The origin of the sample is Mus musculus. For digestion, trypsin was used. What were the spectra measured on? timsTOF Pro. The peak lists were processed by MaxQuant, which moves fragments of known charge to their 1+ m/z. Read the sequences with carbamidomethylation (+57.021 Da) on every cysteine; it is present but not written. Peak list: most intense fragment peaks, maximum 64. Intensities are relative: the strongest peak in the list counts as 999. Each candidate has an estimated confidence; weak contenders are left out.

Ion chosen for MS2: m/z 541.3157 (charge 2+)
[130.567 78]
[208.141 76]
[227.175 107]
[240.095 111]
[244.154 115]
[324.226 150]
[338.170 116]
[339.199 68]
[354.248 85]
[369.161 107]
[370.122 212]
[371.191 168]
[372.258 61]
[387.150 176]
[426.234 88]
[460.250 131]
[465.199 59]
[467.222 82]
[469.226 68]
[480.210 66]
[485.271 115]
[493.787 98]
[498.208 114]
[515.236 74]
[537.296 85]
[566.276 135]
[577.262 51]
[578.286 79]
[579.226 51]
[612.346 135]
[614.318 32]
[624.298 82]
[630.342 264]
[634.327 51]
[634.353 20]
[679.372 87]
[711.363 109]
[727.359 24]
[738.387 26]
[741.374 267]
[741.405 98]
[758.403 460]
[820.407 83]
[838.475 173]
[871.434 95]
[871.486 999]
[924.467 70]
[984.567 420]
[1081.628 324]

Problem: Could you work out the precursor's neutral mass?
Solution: Mass (neutral) 1080.617 Da, computed as (m/z − 1.00728) × 2.

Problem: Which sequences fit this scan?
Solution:
- PIIQEEKPK (very strong)

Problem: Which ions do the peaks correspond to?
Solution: 871.486 is y7+ | 758.403 is y6+ | 984.567 is y8+ | 741.374 is y6-NH3+ | 630.342 is y5+ | 387.150 is internal-QEE | 371.191 is y6-NH3++ | 324.226 is b3+ | 227.175 is internal-II | 354.248 is y3-H2O+ | 372.258 is y3+

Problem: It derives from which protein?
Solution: Protein disulfide-isomerase A3 (Pdia3, P27773), residues 488 to 496.

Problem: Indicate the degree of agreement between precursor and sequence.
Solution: Referenced to the computed m/z of 541.3162, the error is -1.0 ppm.